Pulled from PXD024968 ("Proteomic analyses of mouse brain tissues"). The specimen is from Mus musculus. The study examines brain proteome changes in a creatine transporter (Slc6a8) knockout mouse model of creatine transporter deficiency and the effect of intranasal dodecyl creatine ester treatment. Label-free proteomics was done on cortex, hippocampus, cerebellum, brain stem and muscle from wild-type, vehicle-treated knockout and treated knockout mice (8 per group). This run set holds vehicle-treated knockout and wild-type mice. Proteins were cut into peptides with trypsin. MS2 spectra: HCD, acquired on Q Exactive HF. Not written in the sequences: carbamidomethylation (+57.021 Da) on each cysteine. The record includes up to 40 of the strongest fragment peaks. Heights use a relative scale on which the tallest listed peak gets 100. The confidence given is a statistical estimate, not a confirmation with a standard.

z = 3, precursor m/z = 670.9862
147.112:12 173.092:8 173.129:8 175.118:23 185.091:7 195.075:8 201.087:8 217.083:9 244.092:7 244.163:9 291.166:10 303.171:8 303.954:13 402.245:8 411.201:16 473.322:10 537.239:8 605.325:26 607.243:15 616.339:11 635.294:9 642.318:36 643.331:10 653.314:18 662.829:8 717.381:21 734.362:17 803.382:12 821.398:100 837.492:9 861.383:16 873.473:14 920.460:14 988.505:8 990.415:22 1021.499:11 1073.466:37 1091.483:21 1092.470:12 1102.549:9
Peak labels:
147.112 y1
173.092 int AE-CO
201.087 int AE
217.083 int SE
291.166 y3
303.171 y6++
411.201 y8++
537.239 b10-H2O++
605.325 y6
734.362 y7
803.382 y8-H2O
821.398 y8
861.383 b8
920.460 y9
990.415 b9
1021.499 y10
1073.466 b10-H2O
1091.483 b10
First choice: AAETHFGFETVSEGEKGSK
Confidence: 90%
Modified residues: none
Error: +1.8 ppm
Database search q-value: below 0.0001